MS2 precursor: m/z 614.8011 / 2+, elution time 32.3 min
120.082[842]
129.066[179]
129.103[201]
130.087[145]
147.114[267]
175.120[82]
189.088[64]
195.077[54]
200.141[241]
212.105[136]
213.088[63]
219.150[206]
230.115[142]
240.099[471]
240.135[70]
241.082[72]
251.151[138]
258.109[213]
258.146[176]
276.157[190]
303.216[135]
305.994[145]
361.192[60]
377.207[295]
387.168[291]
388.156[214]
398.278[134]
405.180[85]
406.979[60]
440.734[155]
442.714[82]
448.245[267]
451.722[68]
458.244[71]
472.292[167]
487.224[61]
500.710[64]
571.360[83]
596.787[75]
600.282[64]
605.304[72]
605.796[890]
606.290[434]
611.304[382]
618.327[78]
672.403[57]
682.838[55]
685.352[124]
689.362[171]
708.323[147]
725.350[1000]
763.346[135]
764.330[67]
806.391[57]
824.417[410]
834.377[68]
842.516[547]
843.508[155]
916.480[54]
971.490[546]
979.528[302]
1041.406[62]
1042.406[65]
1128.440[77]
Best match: QQ(deam)FVNYATEK
P(correct): 90%
Not ruled out: Q(deam)QFVNYATEK 5%
Modifications: deamidation on Q2
Elemental formula: C55H81N13O19
Error: +8.5 ppm
Matched intensity: 65%
Measured neutral mass: 1227.588 Da
What each peak is, assuming the first:
120.082 imm F
129.103 y(1)-H2O
130.087 y(1)-NH3
147.114 y(1)
230.115 a(2)
240.099 b(2)-H2O
241.082 b(2)-NH3
258.109 b(2)
258.146 y(2)-H2O
276.157 y(2)
361.192 internal FVN
377.207 y(3)
387.168 b(3)-H2O
388.156 b(3)-NH3
405.180 b(3)
448.245 y(4)
487.224 b(4)-NH3
600.282 b(5)-H2O
605.796 precursor-H2O^2
606.290 precursor-NH3^2
611.304 y(5)
708.323 y(6)-NH3
725.350 y(6)
763.346 b(6)-H2O
764.330 b(6)-NH3
824.417 y(7)
834.377 b(7)-H2O
971.490 y(8)

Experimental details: The sample originates from Homo sapiens. The peptides come from proteins digested with trypsin. Precursor fragmentation: HCD.